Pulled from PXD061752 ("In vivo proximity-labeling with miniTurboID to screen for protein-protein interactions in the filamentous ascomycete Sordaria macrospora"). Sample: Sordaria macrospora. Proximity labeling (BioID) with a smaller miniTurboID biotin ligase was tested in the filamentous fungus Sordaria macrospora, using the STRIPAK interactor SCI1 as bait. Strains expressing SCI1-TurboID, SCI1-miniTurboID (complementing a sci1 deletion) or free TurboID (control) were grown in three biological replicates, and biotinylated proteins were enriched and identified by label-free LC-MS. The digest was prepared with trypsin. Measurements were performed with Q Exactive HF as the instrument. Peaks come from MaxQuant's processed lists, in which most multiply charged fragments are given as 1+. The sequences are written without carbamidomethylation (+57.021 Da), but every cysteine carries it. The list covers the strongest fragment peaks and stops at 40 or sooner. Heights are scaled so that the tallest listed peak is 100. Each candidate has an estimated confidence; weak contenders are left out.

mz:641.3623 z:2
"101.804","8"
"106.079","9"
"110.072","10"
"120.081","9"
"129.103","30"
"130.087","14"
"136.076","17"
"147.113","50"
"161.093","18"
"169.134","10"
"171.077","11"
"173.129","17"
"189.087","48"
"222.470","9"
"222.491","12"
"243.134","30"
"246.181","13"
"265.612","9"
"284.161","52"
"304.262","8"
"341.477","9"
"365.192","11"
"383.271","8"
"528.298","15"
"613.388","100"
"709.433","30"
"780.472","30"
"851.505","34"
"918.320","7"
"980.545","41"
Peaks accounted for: 147.113 (y1 +K); 246.181 (y2 +V); 709.433 (y7); 780.472 (y8 +A); 851.505 (y9 +A); 980.545 (y10 +E); 189.087 (b2 +TS); 129.103 (y1-18); 130.087 (y1-17); 171.077 (b2-18); 284.161 (b3-18); 161.093 (a2); 243.134 (int(IE)); 365.192 (int(GGHL)); 110.072 (imm. H)
Match: TSIEAAGGHLVVK (0.99)
Theoretical neutral mass: 1280.7089 Da
Bonds covered: 7 of 12
Source protein: Eukaryotic translation initiation factor 2 subunit alpha (SMACR_00938, A0A8S8ZPQ3)
Protein positions: 253-265
Species: Sordaria macrospora
Neutral mass: 1280.710 Da
Order taken from the database: T1-S2, G7-V11